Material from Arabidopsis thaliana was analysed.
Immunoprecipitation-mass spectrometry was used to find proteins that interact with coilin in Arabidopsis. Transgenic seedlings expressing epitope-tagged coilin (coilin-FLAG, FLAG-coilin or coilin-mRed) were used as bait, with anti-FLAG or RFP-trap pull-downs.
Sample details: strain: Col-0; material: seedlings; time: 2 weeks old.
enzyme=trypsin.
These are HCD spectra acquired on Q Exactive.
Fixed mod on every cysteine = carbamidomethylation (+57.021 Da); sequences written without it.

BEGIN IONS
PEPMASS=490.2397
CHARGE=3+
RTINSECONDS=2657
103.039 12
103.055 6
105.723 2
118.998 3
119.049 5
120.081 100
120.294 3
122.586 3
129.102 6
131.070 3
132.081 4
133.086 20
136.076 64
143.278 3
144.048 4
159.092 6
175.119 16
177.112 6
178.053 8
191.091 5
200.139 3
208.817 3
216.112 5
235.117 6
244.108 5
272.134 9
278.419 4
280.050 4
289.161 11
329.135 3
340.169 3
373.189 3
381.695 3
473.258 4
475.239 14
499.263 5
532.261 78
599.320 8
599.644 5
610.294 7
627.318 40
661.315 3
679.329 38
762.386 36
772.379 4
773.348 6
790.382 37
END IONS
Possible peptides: {"NLRDAGYFGWNR": 0.99}
Mods: none; Chemical formula: C66H93N21O18; Calculated monoisotopic mass: 1467.7007 Da; Precursor error: -2.4 ppm; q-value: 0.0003
Matched peaks: 120.081 imm(F), 532.261 y(4), 136.076 imm(Y), 627.318 b(6), 679.329 y(5), 790.382 b(7), 762.386 a(7), 175.119 y(1), 475.239 y(3), 289.161 y(2), 272.134 y(2)-NH3, 610.294 b(6)-NH3, 159.092 imm(W), 773.348 b(7)-NH3, 499.263 b(4), 216.112 int(GW-CO), 244.108 int(GW), 772.379 b(7)-H2O, 340.169 y(5)++, 200.139 a(2)